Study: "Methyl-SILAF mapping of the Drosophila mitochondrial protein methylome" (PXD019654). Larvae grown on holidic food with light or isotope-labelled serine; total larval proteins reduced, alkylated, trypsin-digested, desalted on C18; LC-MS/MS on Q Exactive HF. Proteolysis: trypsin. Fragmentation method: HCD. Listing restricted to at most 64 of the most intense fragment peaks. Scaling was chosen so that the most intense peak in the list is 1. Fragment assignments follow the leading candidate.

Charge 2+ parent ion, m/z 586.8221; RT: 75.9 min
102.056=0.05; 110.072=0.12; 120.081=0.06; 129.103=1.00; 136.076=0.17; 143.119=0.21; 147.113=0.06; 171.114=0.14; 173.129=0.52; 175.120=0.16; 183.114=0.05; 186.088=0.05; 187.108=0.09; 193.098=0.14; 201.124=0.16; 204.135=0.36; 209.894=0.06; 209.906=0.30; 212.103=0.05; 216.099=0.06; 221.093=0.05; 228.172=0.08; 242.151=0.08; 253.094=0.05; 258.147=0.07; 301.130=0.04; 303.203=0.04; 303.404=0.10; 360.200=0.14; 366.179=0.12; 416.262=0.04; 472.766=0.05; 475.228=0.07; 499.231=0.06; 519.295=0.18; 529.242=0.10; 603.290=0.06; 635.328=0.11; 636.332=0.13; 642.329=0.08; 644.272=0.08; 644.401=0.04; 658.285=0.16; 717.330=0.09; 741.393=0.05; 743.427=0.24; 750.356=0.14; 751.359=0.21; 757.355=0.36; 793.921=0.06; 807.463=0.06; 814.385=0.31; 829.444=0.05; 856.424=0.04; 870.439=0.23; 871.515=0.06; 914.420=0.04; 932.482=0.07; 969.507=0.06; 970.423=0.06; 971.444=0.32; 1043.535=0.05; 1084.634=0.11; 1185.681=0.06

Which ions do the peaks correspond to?
102.056 [imm(E)], 110.072 [imm(H)], 136.076 [imm(Y)], 187.108 [y2-17], 201.124 [a2], 204.135 [y2], 303.203 [y3], 366.179 [b3], 472.766 [y8^2], 529.242 [b4], 644.401 [y6], 658.285 [b5], 757.355 [b6], 807.463 [y7], 870.439 [b7], 969.507 [b8]

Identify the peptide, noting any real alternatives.
#1 IDHYEVLVKG (confident, 99%)
Likely co-fragmented peptide: LSAGLMGANEPNQDGQR [z=3] - 175.120 [y1], 360.200 [y3], 475.228 [y4], 603.290 [y5], 717.330 [y6], 814.385 [y7]